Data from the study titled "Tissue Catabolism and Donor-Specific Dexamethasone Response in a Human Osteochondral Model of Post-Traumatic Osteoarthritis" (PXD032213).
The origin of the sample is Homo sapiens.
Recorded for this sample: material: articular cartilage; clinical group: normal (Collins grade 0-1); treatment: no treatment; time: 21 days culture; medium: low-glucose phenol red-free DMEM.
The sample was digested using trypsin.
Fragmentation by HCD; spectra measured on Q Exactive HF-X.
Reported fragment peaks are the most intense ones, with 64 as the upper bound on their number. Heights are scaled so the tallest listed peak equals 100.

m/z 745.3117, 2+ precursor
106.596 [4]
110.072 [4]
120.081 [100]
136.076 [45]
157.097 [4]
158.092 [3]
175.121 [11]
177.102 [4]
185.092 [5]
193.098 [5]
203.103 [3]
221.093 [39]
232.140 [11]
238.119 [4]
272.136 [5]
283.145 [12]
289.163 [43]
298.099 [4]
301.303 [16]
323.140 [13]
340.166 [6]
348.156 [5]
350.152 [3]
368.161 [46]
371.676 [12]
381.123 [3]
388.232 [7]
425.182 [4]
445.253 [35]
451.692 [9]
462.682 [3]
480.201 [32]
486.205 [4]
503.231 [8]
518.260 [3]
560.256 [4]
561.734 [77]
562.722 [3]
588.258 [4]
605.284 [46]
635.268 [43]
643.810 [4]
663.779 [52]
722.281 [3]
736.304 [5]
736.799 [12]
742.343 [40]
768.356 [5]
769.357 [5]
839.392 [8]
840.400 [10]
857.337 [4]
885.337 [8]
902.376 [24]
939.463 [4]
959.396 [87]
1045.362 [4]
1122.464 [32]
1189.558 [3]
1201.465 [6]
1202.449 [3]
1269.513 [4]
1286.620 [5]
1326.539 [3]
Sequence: YGFYGC(+57.02)HC(+57.02)GVGGR
Conf.: high
Calculated monoisotopic mass: 1488.6027 Da | Mass error: +4.1 ppm | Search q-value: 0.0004 | Organism: Homo sapiens | Measured neutral mass: 1488.609 Da
Fragment annotation: {"imm(F)": 120.081, "y9+": 959.396, "y10++": 561.734, "y12++": 663.779, "b3+": 368.161, "y6+": 605.284, "imm(Y)": 136.076, "y3+": 289.163, "y11++": 635.268, "y7+": 742.343, "b2+": 221.093, "y5+": 445.253, "y10+": 1122.464, "y9++": 480.201, "y8+": 902.376, "y7++": 371.676, "precursor-NH3++": 736.799, "y1+": 175.121, "y2+": 232.140, "y8++": 451.692, "b7+": 885.337, "y4+": 388.232, "b10+": 1201.465, "a3+": 340.166, "precursor-H2O++": 736.304, "y3-NH3+": 272.136, "a2+": 193.098, "a7+": 857.337, "internal C(+57.02)H": 298.099, "internal GV": 157.097, "b8+": 1045.362, "imm(H)": 110.072, "y6-NH3+": 588.258, "internal GFYG": 425.182, "y1-NH3+": 158.092, "internal YGC(+57.02)": 381.123, "b3-H2O+": 350.152, "y12+": 1326.539}